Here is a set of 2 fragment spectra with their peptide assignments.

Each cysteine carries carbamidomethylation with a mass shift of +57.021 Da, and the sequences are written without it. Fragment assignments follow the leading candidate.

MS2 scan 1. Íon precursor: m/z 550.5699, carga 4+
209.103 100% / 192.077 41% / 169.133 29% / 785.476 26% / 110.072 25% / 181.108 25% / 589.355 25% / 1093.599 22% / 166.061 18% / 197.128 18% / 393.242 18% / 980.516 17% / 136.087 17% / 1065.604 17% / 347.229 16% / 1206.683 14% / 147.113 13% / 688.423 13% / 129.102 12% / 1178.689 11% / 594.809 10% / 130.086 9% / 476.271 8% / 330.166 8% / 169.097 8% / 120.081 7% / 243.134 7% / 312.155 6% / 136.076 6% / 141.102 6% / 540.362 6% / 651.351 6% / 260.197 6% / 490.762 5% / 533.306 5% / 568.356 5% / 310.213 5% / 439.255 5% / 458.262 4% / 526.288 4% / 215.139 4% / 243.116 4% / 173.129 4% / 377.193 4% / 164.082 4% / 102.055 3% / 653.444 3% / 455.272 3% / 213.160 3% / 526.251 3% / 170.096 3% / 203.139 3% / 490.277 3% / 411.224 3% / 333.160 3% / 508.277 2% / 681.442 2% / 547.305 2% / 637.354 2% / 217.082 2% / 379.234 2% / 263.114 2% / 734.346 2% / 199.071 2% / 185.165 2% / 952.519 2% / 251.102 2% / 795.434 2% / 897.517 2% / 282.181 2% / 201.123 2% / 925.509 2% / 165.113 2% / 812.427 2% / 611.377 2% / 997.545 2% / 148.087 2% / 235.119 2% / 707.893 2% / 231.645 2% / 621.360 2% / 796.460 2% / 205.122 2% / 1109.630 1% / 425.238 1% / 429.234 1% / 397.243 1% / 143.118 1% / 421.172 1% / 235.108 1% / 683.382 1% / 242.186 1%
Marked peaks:
147.113: y1
260.197: y2
347.229: y3
476.271: y4
589.355: y5
688.423: y6
785.476: y7
393.242: y7 2+
209.103: b2
377.193: b4
490.277: b5
734.346: b7
594.809: b11 2+
651.351: b12 2+
707.893: b13 2+
129.102: y1-H2O
130.086: y1-NH3
242.186: y2-H2O
165.113: y3-H2O 2+
458.262: y4-H2O
181.108: a2
141.102: int(PA-CO)
169.097: int(PA)
169.133: int(PV-CO)
173.129: int(SL-CO)
185.165: int(VL-CO)
197.128: int(PV)
199.071: int(ES-H2O)
201.123: int(SL)
213.160: int(VL)
215.139: int(LE-CO)
217.082: int(ES)
235.119: int(HP)
243.134: int(LE)
282.181: int(PAL)
310.213: int(LPV)
312.155: int(LES-H2O)
330.166: int(LES)
411.224: int(PALE)
429.234: int(VLES)
439.255: int(PVLE)
455.272: int(LRQG)
526.251: int(PALED)
526.288: int(PVLES)
102.055: imm. E
110.072: imm. H
Interpretation: AHPALEDLRQGLLPVLESLK (prob. 99%)
Modified residues: none; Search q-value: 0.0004; Source protein: Apolipoprotein A-I (APOA1, A0A9L0RR06); Residues the ladder does not order: A1-H2, P3-A4, E6-D7, L8-G11

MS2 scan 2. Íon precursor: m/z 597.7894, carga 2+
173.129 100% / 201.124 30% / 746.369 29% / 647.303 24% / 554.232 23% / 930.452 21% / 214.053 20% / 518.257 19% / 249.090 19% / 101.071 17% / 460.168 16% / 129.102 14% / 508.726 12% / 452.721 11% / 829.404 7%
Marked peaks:
518.257: y5
647.303: y6
746.369: y7
201.124: b2
129.102: y1-H2O
829.404: y8-CH4SO
930.452: y9-CH4SO
173.129: a2
249.090: int(TM(ox))
101.071: imm. Q
Interpretation: TVTM(ox)VEGQGEK (prob. 90%)
Modified residues: oxidation on M4; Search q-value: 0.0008; Source protein: Complement factor properdin (CFP, F6SP74); Residues the ladder does not order: T1-V2, T3-M4, G7-K11

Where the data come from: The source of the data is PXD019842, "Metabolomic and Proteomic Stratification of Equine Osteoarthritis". The material is from Equus caballus. Sample details: material: synovial fluid; extract: ProteoMiner depleted. Proteolytic enzyme: trypsin. The instrument used was Q Exactive.